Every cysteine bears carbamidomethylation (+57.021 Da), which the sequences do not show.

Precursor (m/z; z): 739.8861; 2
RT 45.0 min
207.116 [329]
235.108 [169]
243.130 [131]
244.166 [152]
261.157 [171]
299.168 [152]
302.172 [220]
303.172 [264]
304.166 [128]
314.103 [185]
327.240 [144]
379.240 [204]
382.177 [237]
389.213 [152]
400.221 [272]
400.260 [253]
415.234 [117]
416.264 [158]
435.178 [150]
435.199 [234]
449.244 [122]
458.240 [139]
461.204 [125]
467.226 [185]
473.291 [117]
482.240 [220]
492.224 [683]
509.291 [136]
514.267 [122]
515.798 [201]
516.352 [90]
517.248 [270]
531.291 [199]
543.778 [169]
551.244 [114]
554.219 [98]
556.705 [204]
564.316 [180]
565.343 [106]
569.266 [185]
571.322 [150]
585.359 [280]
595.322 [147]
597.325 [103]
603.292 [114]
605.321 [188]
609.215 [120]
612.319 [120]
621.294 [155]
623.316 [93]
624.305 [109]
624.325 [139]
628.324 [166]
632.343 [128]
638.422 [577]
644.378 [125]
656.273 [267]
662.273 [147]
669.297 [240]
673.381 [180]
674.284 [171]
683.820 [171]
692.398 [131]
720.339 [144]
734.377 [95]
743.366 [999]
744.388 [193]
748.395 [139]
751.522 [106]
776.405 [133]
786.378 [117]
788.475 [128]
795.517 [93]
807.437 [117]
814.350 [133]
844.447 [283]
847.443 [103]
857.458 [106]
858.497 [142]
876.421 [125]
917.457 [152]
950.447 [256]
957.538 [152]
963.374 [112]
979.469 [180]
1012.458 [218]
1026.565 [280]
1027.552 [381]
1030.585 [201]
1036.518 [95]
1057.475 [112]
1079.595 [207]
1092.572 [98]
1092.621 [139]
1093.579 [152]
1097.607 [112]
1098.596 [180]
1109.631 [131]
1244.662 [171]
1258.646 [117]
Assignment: SFFAGLLPDDLQR
Confidence in the match: 99%
Chemical formula: C68H103N17O20
Precursor error: +0.8 ppm
Backbone bonds with an ion: 8 of 12
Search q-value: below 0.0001
Protein: Toxin protein module HipA (CCNA_00482, A0A0H3C5Z1)
Location: 62-74
Taxon: Caulobacter vibrioides
Measured neutral mass: 1477.758 Da
Identified fragments: a2 (207.116), b2 (235.108), y2 (303.172), b3 (382.177), y3 (416.264), b4-18 (435.199), b5-18 (492.224), y4-17 (514.267), y4 (531.291), a6 (595.322), b6 (623.316), y6 (743.366), y9 (1026.565), y10-18 (1079.595), y10 (1097.607), y11 (1244.662)

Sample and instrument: Species of origin: Caulobacter vibrioides NA1000. Sample conditions: strain: NA1000; material: whole cells. Proteolytic enzyme: trypsin. Instrument of acquisition: timsTOF Pro.